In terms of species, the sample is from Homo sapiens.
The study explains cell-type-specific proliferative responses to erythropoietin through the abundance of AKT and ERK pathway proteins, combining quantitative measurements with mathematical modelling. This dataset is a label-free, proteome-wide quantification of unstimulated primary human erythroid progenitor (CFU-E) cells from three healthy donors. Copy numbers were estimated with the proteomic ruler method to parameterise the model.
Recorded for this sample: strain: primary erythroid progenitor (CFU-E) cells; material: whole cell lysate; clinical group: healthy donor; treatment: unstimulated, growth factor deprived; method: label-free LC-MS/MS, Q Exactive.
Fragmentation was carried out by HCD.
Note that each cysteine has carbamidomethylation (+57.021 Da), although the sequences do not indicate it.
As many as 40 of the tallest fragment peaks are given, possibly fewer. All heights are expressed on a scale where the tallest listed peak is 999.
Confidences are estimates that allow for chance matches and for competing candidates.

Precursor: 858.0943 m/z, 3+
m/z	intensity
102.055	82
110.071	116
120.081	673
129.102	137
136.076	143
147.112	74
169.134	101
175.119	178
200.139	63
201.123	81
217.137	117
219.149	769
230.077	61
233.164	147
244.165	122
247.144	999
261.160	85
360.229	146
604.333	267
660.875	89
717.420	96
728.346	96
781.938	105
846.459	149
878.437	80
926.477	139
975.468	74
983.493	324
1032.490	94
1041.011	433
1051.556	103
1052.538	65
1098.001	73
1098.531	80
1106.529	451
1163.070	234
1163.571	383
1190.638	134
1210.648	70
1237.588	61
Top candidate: VFIMDNCEELIPEYLNFIRGV as its M+1 isotope, probability 0.90
Mods: only the fixed ones | Elemental formula: C117H179N27O34S2 | Calculated mass: 2570.2549 Da | Intensity explained: 79% | Backbone bonds with an ion: 10 of 20 | Organism: Homo sapiens | Order not shown by the fragments: V1-F2, P12-V21
Fragment annotation: 247.144 (b2), 219.149 (a2), 120.081 (imm(F)), 1106.529 (y18(2+)), 1041.011 (y17(2+)), 1163.571 (y19(2+) M+1), 983.493 (y16(2+)), 604.333 (y10(2+)), 1163.070 (y19(2+)), 846.459 (y14(2+)), 233.164 (internal-FI-CO), 360.229 (b3), 136.076 (imm(Y)), 926.477 (y15(2+)), 1190.638 (y10-NH3), 781.938 (y13(2+)), 717.420 (y12(2+)), 1032.490 (y17-NH3(2+)), 660.875 (y11(2+)), 261.160 (internal-FI), 102.055 (imm(E)), 1098.001 (y18-NH3(2+)), 230.077 (internal-DN)